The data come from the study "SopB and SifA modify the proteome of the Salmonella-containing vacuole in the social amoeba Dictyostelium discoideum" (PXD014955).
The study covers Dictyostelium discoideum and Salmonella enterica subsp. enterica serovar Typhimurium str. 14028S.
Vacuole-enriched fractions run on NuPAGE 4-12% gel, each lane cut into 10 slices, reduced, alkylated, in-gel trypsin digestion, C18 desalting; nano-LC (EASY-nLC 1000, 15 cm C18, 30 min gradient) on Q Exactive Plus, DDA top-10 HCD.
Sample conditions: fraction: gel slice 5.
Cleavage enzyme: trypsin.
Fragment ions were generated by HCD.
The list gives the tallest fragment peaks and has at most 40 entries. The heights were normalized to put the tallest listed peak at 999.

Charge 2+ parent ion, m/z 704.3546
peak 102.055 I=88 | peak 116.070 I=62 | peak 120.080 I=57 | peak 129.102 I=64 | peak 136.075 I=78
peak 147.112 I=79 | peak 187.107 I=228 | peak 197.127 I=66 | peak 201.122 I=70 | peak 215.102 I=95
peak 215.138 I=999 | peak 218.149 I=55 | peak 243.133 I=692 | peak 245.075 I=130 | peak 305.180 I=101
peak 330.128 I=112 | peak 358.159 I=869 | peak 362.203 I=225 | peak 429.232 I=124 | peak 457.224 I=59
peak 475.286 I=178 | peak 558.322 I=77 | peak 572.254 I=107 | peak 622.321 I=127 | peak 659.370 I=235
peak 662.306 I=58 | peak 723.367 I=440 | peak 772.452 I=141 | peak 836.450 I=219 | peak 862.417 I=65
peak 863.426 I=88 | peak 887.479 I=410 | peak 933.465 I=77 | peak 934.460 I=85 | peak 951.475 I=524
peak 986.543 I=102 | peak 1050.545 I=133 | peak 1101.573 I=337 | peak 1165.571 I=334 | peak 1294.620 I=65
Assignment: LEDVDITM(ox)LGSAK
Assignment confidence: confident, 99%
Chemical formula: C59H102N14O23S | Calculated monoisotopic mass: 1406.6963 Da | Precursor error: -1.2 ppm | Cleavages seen: 12 of 12 | Protein match: 60 kDa heat shock protein, mitochondrial (hspA, Q54J97) | Position in protein: 325-337 | Species: Dictyostelium discoideum | Neutral mass: 1406.695 Da | Order not fixed by the main ion series: none
Fragment assignments:
ion	m/z
imm(E)	102.055
y1-H2O	129.102
y1	147.112
DV-CO internal	187.107
y2-NH3	201.122
DV internal	215.102
a2	215.138
y2	218.149
b2	243.133
ED internal	245.075
y3	305.180
DVD internal	330.128
b3	358.159
y4	362.203
a4	429.232
b4	457.224
y5	475.286
y6-CH4SO	558.322
b5	572.254
y6	622.321
y7-CH4SO	659.370
y7	723.367
y8-CH4SO	772.452
y8	836.450
y9-CH4SO	887.479
y9-H2O	933.465
y9-H2O iso1	934.460
y9	951.475
y10-CH4SO	986.543
y10	1050.545
y11-CH4SO	1101.573
y11	1165.571
y12	1294.620